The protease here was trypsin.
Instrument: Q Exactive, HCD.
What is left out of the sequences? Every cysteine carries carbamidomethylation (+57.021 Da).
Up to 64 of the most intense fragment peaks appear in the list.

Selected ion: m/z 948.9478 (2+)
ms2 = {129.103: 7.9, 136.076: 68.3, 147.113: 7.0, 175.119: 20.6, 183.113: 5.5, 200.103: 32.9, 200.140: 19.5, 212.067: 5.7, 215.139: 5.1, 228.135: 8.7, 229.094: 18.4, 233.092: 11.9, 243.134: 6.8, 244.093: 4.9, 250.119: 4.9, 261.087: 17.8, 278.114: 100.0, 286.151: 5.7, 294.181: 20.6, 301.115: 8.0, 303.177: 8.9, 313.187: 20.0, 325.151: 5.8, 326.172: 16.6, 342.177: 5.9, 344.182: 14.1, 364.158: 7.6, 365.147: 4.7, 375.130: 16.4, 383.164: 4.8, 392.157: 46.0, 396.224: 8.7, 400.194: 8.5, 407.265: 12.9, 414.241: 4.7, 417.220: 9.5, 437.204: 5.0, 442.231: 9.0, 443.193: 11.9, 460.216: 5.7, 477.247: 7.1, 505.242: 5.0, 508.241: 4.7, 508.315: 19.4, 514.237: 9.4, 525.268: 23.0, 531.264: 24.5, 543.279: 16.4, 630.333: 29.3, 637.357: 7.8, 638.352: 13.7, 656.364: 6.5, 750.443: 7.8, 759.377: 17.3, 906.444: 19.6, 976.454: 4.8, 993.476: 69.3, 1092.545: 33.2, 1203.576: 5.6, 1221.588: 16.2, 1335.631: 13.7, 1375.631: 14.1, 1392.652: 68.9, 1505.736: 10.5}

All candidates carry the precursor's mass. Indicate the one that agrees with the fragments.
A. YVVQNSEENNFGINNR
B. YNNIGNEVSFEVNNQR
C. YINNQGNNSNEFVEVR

The answer is YNNIGNEVSFEVNNQR, option B.

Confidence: confident
Ions assigned: y1 (175.119) | y2 (303.177) | y3 (417.220) | y4 (531.264) | y5 (630.333) | y6 (759.377) | y7 (906.444) | y8 (993.476) | y9 (1092.545) | y10 (1221.588) | y11 (1335.631) | y12 (1392.652) | y13 (1505.736) | b2 (278.114) | b3 (392.157) | b4 (505.242) | y2-NH3 (286.151) | y3-NH3 (400.194) | y4-NH3 (514.237) | y8-NH3 (976.454) | y10-H2O (1203.576) | y12-NH3 (1375.631) | b2-NH3 (261.087) | b3-NH3 (375.130) | a2 (250.119) | a3 (364.158) | a4 (477.247) | int NI-CO (200.140) | int NI (228.135) | int NN (229.094) | int NE (244.093) | int GNE (301.115) | int NNI (342.177) | immonium Y (136.076)